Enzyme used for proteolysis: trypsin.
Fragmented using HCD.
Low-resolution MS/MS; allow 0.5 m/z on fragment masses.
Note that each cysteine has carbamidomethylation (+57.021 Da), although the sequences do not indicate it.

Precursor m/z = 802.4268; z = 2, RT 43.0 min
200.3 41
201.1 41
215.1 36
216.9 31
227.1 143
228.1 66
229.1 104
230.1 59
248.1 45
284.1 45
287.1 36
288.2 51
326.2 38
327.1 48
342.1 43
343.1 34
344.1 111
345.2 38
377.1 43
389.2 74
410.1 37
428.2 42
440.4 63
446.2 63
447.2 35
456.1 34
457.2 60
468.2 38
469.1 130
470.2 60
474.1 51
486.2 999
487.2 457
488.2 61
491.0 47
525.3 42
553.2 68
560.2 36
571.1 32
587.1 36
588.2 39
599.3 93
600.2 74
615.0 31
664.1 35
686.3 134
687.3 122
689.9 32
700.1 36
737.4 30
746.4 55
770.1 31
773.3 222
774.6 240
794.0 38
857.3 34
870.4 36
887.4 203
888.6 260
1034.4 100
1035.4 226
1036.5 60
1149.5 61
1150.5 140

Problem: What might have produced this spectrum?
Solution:
  IIGGNDFNSSIPTIR | almost certain, 99%

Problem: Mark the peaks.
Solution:
b2+	227.1
b3+	284.1
y2+	288.2
y3+	389.2
y4-H2O+	468.2
y4-NH3+	469.1
y4+	486.2
b6-NH3+	553.2
y5+	599.3
y6+	686.3
b7-NH3+	700.1
y7+	773.3
y8-NH3+	870.4
y8+	887.4
y9+	1034.4
y10+	1149.5

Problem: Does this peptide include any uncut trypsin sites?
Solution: Missed cleavages: none.

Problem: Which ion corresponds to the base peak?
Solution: It is y4+ at m/z 486.2: the last 4 residues (PTIR), charge 1+.

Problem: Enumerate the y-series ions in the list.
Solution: y2, y3, y4, y5, y6, y7, y8, y9 and y10.

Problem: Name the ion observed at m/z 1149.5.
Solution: m/z 1149.5 is due to y10+, that is, the last 10 residues (DFNSSIPTIR), charge 1+.